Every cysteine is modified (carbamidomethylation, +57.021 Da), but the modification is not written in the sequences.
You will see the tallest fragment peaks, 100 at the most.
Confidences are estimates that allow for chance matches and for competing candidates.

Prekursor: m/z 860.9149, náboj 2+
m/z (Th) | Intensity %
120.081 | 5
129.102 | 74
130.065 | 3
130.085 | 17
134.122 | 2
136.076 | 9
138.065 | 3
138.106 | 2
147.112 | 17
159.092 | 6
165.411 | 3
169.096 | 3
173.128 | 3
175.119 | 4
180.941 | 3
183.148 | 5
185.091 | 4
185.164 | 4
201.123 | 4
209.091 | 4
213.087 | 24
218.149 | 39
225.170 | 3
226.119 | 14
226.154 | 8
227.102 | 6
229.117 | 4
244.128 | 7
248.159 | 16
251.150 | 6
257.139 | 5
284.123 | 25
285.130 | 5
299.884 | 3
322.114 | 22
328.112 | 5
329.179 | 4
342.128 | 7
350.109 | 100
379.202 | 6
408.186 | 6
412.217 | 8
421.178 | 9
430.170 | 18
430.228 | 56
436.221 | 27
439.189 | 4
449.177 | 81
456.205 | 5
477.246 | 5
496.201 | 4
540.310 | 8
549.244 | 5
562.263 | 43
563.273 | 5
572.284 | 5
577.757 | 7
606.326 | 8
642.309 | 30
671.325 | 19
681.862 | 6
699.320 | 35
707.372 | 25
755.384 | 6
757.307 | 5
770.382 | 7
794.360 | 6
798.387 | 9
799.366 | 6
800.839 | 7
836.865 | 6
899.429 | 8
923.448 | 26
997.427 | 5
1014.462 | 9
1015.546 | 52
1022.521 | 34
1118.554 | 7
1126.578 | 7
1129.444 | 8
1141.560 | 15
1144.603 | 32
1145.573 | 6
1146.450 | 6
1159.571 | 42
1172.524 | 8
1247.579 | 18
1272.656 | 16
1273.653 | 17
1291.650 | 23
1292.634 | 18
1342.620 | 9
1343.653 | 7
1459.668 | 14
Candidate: DN(-nh3)HVLHVTDTGIGMTK [0.70]
Measured neutral mass: 1719.815 Da
What each peak is:
ion	m/z
y1-18	129.102
y1-17	130.085
y1	147.112
int VT-28	173.128
int VT	201.123
y2	248.159
int LH	251.150
a3	322.114
int TGIG	329.179
b3	350.109
y3	379.202
y4	436.221
b4	449.177
b5	562.263
b11-18^2	577.757
y6	606.326
a6	671.325
b6	699.320
y7	707.372
b7	798.387
b8	899.429
y9	923.448
b9-17	997.427
b9	1014.462
y10	1022.521
y11-18	1141.560
y11	1159.571
b11	1172.524
y12	1272.656
y12 isotope	1273.653
b13	1342.620

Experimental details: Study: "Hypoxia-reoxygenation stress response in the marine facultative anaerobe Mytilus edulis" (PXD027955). Sample: Mytilus edulis. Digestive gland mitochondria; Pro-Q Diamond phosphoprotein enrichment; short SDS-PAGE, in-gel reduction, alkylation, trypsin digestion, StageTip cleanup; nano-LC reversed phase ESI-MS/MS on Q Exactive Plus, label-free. Experimental condition: material: digestive gland mitochondria; extract: phosphoprotein enrichment; treatment: normoxic control. Proteolysis: trypsin.